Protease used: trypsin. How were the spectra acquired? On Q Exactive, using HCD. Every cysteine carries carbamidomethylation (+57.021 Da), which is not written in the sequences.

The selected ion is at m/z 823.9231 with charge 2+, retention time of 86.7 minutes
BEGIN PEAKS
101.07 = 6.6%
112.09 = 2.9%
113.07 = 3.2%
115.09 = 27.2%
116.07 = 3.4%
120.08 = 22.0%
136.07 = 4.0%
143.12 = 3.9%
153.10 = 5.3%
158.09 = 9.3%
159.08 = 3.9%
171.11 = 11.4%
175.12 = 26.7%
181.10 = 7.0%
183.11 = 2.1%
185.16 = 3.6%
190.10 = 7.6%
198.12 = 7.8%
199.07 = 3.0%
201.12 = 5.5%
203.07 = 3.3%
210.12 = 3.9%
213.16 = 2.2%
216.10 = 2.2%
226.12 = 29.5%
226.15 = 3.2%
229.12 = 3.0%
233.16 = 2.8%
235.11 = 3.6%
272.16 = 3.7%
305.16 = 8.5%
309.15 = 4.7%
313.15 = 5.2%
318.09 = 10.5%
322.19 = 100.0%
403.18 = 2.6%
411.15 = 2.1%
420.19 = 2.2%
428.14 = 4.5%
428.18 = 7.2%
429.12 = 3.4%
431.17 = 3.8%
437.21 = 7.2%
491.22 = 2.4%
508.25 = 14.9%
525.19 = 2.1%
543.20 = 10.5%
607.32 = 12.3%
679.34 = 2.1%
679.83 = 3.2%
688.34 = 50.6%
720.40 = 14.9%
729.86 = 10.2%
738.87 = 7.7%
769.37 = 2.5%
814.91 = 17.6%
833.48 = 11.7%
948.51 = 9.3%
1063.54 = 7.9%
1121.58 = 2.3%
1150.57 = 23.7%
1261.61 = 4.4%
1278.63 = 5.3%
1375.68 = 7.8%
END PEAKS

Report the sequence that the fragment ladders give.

Converting the precursor at m/z 823.9231 (2+) to neutral mass gives 1645.832 Da.

y fragments, read from the C-terminus, starting with one water and one proton (19.018):
y1 175.12: +156.10 = R
y2 322.19: +147.07 = F
y3 437.21: +115.02 = D
y4 508.25: +71.04 = A
y5 607.32: +99.07 = V
y6 720.40: +113.08 = L/I
y7 833.48: +113.08 = L/I
y8 948.51: +115.03 = D
y9 1063.54: +115.03 = D
y10 1150.57: +87.03 = S
y11 1278.63: +128.06 = Q
y12 1375.68: +97.05 = P
Step from the final y ion to the whole peptide (MH+): 271.16 = a gap (residues unknown)

The b ions, taken from the N-terminus, build up from a proton (1.007):
b2 171.11: +170.10 = tentatively A + V, or G + L/I, order unknown
b3 272.16: +101.05 = T

These steps get as far as [170.10]TPQSDDLLVADFR, leaving the gaps open. Read L as L or I.

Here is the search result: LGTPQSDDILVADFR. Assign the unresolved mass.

LG weighs 170.106, for the gap of 170.10.
Calculated mass 1645.831 Da; observed 1645.832 Da.

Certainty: confident
Labelled peaks:
- 175.12: y_1
- 322.19: y_2
- 437.21: y_3
- 508.25: y_4
- 607.32: y_5
- 720.40: y_6
- 833.48: y_7
- 948.51: y_8
- 1063.54: y_9
- 1150.57: y_10
- 1278.63: y_11
- 1375.68: y_12
- 688.34: y_12++
- 738.87: y_13++
- 171.11: b_2
- 272.16: b_3
- 158.09: y_1-NH3
- 305.16: y_2-NH3
- 420.19: y_3-NH3
- 491.22: y_4-NH3
- 1261.61: y_11-NH3
- 679.34: y_12-H2O++
- 679.83: y_12-NH3++
- 729.86: y_13-H2O++
- 153.10: b_2-H2O
- 1121.58: b_11-H2O
- 143.12: a_2
- 814.91: precursor-H2O++
- 159.08: internal GT
- 185.16: internal LV-CO
- 198.12: internal PQ-CO
- 201.12: internal DI-CO
- 203.07: internal SD
- 213.16: internal LV
- 216.10: internal QS
- 226.12: internal PQ
- 229.12: internal DI
- 313.15: internal PQS
- 318.09: internal SDD
- 428.18: internal PQSD
- 431.17: internal SDDI
- 543.20: internal PQSDD
- 101.07: Imm-Q
- 112.09: Imm-R-NH3
- 120.08: Imm-F